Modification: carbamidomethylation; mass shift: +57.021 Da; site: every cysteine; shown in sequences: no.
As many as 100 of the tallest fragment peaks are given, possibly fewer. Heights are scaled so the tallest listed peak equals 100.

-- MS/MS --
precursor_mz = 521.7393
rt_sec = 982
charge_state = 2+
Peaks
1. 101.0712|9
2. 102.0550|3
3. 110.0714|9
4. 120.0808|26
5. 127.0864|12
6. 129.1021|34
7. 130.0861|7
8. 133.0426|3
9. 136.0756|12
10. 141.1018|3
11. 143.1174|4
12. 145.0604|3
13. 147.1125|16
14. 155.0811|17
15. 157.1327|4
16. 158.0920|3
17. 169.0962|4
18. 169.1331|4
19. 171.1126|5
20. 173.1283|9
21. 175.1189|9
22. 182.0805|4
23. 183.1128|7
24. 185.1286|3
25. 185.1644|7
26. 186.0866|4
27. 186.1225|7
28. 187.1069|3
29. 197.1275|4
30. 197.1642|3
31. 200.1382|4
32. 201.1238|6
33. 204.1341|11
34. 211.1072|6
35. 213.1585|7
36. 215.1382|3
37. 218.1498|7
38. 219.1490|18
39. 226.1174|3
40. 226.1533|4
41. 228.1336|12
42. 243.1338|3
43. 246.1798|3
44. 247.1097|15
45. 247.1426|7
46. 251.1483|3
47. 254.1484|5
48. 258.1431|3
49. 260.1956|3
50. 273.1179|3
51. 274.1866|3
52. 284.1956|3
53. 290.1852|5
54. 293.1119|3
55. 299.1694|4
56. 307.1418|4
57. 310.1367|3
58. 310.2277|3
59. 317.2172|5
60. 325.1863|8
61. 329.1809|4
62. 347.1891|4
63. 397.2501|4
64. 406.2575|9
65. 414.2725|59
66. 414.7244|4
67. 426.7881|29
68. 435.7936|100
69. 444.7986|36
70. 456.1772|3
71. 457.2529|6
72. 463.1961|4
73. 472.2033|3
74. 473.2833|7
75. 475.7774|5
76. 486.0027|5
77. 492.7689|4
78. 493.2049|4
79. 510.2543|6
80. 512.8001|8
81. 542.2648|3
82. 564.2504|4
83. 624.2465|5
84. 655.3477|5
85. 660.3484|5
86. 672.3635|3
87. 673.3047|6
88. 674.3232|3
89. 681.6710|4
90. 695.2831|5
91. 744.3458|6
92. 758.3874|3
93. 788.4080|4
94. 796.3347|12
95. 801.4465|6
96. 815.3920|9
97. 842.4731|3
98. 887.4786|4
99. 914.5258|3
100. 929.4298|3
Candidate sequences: {"VFTAMCEGK": 0.99}
Modified residues: only the fixed ones
Elemental formula: C44H71N11O14S2
Mass error: +1.6 ppm
Explained intensity: 23%
Bonds covered: 7 of 8
Observed mass: 1041.464 Da
Peak labels:
102.0550  imm(E)
120.0808  imm(F)
129.1021  y1-H2O
130.0861  y1-NH3
133.0426  imm(C(cam))
147.1125  y1
186.1225  y2-H2O
187.1069  y2-NH3
204.1341  y2
219.1490  a2
247.1097  y4²⁺
247.1426  b2
463.1961  y8-H2O²⁺
472.2033  y8²⁺
493.2049  y4
624.2465  y5
695.2831  y6
796.3347  y7
Looks chimeric with: LNAAYYEAK (2+), giving y2 218.1498, b2 228.1336, b3 299.1694, y3 347.1891, y4 510.2543, y7 815.3920, y8 929.4298

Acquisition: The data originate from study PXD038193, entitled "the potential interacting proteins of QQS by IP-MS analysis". Origin (species): Arabidopsis thaliana. Protease for the digest: trypsin. Fragmentation was carried out by HCD, with LTQ as the instrument.